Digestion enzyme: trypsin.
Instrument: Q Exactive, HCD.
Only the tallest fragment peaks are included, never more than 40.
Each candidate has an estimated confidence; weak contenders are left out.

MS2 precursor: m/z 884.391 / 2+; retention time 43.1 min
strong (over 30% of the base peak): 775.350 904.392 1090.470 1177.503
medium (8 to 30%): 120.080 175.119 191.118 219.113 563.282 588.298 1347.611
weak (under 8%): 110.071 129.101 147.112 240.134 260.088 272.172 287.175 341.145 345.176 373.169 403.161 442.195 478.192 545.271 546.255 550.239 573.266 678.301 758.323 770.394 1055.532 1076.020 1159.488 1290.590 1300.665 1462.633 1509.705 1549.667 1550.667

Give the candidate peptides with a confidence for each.
#1 AFSDGISWEPQC[+57.0215]NTR | 0.99

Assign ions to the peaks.
175.12 → y1
550.24 → y4
775.35 → y6
904.39 → y7
1177.50 → y9
1290.59 → y10
1347.61 → y11
1462.63 → y12
1549.67 → y13
219.11 → b2
478.19 → b5
758.32 → y6-NH3
1159.49 → y9-H2O
403.16 → b4-H2O
573.27 → b6-H2O
191.12 → a2
260.09 → SDG internal
373.17 → SDGI internal
120.08 → F immonium
1550.67 → y13 isotope

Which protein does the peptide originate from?
Carotenoid-cleaving dioxygenase, mitochondrial (BCO2, Q9BYV7), residues 318 to 332.

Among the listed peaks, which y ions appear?
y1, y4, y6, y7, y9, y10, y11, y12 and y13.

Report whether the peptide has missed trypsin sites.
The peptide contains none.